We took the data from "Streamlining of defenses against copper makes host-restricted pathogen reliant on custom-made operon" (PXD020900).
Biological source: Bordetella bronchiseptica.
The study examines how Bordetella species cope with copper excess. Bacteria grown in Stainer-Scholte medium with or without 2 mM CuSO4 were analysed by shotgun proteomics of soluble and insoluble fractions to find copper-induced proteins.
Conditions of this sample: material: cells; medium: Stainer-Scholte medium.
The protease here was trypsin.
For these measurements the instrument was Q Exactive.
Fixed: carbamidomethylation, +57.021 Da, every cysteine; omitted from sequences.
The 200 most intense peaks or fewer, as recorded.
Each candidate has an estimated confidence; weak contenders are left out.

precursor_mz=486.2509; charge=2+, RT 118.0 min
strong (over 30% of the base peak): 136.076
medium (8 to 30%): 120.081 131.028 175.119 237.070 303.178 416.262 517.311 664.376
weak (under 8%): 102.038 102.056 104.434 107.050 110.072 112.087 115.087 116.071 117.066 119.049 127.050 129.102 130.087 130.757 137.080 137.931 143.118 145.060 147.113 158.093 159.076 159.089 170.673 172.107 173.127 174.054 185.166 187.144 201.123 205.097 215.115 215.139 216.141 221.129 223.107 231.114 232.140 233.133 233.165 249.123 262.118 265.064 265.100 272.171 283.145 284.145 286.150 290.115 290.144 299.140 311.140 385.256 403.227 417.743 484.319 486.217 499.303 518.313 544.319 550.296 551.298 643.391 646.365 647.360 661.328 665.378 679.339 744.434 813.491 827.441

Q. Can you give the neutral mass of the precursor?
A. It is 970.487 Da, since (m/z − 1.00728) × 2 gives that value.

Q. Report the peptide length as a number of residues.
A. It contains 9 residues.

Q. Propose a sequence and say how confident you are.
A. GSYFTLAGR (near certain)

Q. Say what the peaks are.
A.
| m/z | ion |
|---|---|
| 112.087 | imm(R-NH3) |
| 117.066 | a2 |
| 120.081 | imm(F) |
| 127.050 | b2-H2O |
| 136.076 | imm(Y) |
| 137.080 | imm(Y) M+1 |
| 145.060 | b2 |
| 158.093 | y1-NH3 |
| 175.119 | y1 |
| 187.144 | internal TL-CO |
| 215.115 | y2-NH3 |
| 215.139 | internal TL |
| 221.129 | internal FT-CO |
| 231.114 | internal FT-H2O |
| 232.140 | y2 |
| 249.123 | internal FT |
| 283.145 | internal YF-CO |
| 284.145 | internal YF-CO M+1 |
| 286.150 | y3-NH3 |
| 290.115 | b3-H2O |
| 303.178 | y3 |
| 311.140 | internal YF |
| 416.262 | y4 |
| 499.303 | y5-H2O |
| 517.311 | y5 |
| 518.313 | y5 M+1 |
| 646.365 | y6-H2O |
| 647.360 | y6-NH3 |
| 664.376 | y6 |
| 665.378 | y6 M+1 |
| 827.441 | y7 |

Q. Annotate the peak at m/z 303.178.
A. m/z: 303.178 | Ion: y3 | Description: the last 3 residues (AGR), charge 1+